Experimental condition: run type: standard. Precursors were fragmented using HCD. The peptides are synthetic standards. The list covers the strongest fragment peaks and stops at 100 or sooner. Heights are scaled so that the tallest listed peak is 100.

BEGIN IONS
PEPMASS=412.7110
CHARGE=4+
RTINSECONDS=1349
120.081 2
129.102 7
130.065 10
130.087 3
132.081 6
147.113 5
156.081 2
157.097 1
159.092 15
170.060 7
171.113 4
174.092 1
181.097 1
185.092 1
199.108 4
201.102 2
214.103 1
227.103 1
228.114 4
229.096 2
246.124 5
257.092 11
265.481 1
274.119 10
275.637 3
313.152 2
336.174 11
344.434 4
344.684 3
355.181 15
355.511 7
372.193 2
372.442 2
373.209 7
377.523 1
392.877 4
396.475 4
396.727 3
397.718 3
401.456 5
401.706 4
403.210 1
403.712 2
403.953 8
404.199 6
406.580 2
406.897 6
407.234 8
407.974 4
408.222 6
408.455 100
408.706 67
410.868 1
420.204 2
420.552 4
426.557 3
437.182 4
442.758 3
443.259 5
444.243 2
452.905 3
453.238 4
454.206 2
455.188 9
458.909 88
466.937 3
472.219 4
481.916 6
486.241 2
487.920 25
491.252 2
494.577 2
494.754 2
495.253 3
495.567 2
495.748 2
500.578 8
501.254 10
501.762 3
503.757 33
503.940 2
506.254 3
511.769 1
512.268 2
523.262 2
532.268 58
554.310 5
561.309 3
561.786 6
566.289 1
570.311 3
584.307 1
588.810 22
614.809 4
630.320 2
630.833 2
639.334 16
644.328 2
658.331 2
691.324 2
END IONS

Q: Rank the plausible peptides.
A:
- WSPTLGPDRHGAPEK - very strong

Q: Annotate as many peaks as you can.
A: 129.10 -> y1-H2O, 130.09 -> y1-NH3, 147.11 -> y1, 157.10 -> internal SP-CO, 159.09 -> imm W, 171.11 -> internal LG, 181.10 -> internal PT-H2O, 185.09 -> internal SP, 199.11 -> internal PT, 227.10 -> internal PE, 246.12 -> a2, 265.48 -> y7+++, 274.12 -> b2, 336.17 -> y9+++, 344.43 -> y13++++, 344.68 -> y13++++ isotope, 355.18 -> y10+++, 373.21 -> y3, 392.88 -> y11+++, 397.72 -> y7++, 408.46 -> precursor-NH3++++, 408.71 -> precursor-NH3++++ isotope, 426.56 -> y12+++, 444.24 -> y4, 454.21 -> b4-H2O, 458.91 -> y13+++, 472.22 -> b4, 487.92 -> y14+++, 494.75 -> y9-H2O++, 503.76 -> y9++, 523.26 -> y10-H2O++, 532.27 -> y10++, 588.81 -> y11++, 639.33 -> y12++